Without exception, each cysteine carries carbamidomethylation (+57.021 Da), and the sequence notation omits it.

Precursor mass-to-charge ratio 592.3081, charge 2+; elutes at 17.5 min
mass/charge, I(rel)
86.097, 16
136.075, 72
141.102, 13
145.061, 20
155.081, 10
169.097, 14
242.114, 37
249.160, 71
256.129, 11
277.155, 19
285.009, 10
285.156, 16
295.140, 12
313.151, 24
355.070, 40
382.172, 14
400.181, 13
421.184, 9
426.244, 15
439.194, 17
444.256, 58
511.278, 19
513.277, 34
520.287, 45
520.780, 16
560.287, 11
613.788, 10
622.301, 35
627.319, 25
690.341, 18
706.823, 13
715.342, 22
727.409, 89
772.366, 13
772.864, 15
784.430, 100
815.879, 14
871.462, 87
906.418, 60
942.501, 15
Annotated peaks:
internal-PA-CO: 141.102
b2: 145.061
internal-GP: 155.081
internal-PA: 169.097
b3: 242.114
internal-PAS: 256.129
a4: 285.156
b4-H2O: 295.140
b4: 313.151
b5-H2O: 382.172
b5: 400.181
y4-H2O: 426.244
b6-H2O: 439.194
y4: 444.256
y11-H2O++: 511.278
y7: 727.409
y8: 784.430
y9: 871.462
y10: 942.501
Plausible peptides:
- SGPASGPSVPTGR[Methyl]	0.99
Modifications: methylation on R13 | Chemical formula: C49H82N16O18 | Theoretical neutral mass: 1182.5993 Da | Error: +2.0 ppm | Matched intensity: 51% | Backbone bonds with an ion: 6 of 12 | Protein match: Transcription factor RelB (RELB, Q01201) | Position in protein: 4-16 | Measured neutral mass: 1182.602 Da | Stretches of unproven order: S1-G2, P7-V9, P10-R13

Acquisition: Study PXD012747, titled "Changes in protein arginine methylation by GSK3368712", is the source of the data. Taxonomy: Homo sapiens. Urea lysis, reduction, alkylation, trypsin digestion, C18 desalting; immunoaffinity enrichment (MethylScan) with mono-methyl, asymmetric and symmetric dimethyl arginine motif antibodies; STAGE tip cleanup, secondary trypsin digest; label-free LC-MS/MS on Orbitrap Fusion Lumos. The proteins underwent trypsin digestion. Which fragmentation method? HCD.